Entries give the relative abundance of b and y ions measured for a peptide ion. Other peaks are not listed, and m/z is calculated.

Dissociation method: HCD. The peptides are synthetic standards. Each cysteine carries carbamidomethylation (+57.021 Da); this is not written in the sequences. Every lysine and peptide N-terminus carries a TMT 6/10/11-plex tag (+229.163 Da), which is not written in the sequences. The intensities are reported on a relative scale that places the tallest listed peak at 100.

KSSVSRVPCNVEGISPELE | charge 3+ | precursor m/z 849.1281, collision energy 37
148.060 44 y1
261.145 62 y2
294.218 3 b1(2+)
337.734 2 b2(2+)
381.250 3 b3(2+)
390.187 2 y3
430.784 3 b4(2+)
474.300 2 b5(2+)
487.240 32 y4
552.351 25 b6(2+)
574.272 6 y5
587.428 14 b1
601.885 8 b7(2+)
650.411 1 b8(2+)
674.460 3 b2
730.426 5 b9(2+)
761.492 4 b3
787.448 30 b10(2+)
836.982 11 b11(2+)
860.561 4 b4
901.503 48 b12(2+)
930.014 100 b13(2+)
947.593 2 b5
986.556 29 b14(2+)
1030.072 25 b15(2+)
1078.599 2 b16(2+)
1103.694 2 b6
1143.120 12 b17(2+)
1202.762 3 b7

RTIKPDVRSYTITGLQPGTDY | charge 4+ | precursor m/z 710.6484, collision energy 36
182.081 24 y1
297.108 27 y2
386.271 3 b1
390.585 2 b6(3+)
398.156 6 y3
455.177 3 y4
475.642 1 b8(3+)
479.334 4 b4(2+)
552.230 100 y5
585.374 66 b6(2+)
592.689 5 b11(3+)
630.384 6 b12(3+)
664.067 13 b13(3+)
683.074 94 b14(3+)
712.959 2 b8(2+)
720.768 68 b15(3+)
763.455 97 b16(3+)
814.813 2 b18(3+)
888.530 3 b11(2+)
945.072 4 b12(2+)
995.596 3 b13(2+)
1024.107 41 b14(2+)
1080.649 27 b15(2+)
1120.592 4 y18(2+)
1144.678 7 b16(2+)
1169.741 9 b6

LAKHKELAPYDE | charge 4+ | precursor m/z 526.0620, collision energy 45
148.060 41 y1
263.087 23 y2
303.541 20 b4(3+)
343.254 9 b1
386.278 45 b3(2+)
414.291 5 b2
422.627 19 b5(3+)
426.151 1 y3
454.808 6 b4(2+)
465.641 100 b6(3+)
503.336 51 b7(3+)
523.203 3 y4
527.015 27 b8(3+)
559.366 2 b9(3+)
633.437 1 b5(2+)
652.062 1 b11(3+)
697.958 7 b6(2+)
754.500 2 b7(2+)
790.019 1 b8(2+)

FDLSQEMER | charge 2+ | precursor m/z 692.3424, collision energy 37
175.119 100 y1
304.162 8 y2
377.239 17 b1
435.202 38 y3
492.266 96 b2
564.245 8 y4
605.350 38 b3
779.335 20 y6
820.440 41 b5
892.419 91 y7
949.483 65 b6
1007.446 31 y8
1080.523 12 b7
1209.566 22 b8

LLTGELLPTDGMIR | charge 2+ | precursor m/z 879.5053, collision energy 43
175.119 33 y1
288.203 3 y2
343.254 47 b1
419.243 2 y3
456.338 21 b2
476.265 100 y4
557.386 9 b3
591.292 2 y5
614.407 7 b4
743.450 42 b5
789.392 11 y7
856.534 27 b6
902.476 4 y8
969.618 12 b7
1015.560 5 y9
1201.625 6 y11
1302.672 7 y12
1415.756 5 y13

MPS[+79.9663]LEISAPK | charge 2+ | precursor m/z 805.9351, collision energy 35
361.211 92 b1
376.276 21 y1
458.263 2 b2
473.328 100 y2
544.366 18 y3
631.398 28 y4
744.482 15 y5
867.388 3 b5
873.524 9 y6
986.608 6 y7

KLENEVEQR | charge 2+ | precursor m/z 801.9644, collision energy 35
175.119 51 y1
303.178 100 y2
432.220 7 y3
472.302 4 b4(2+)
531.289 30 y4
536.824 31 b5(2+)
586.358 17 b6(2+)
587.428 31 b1
650.879 32 b7(2+)
660.331 5 y5
700.512 7 b2
714.909 27 b8(2+)
774.374 21 y6
829.555 18 b3
903.417 8 y7
943.598 10 b4
1016.501 18 y8
1072.640 18 b5
1171.709 9 b6
1300.751 27 b7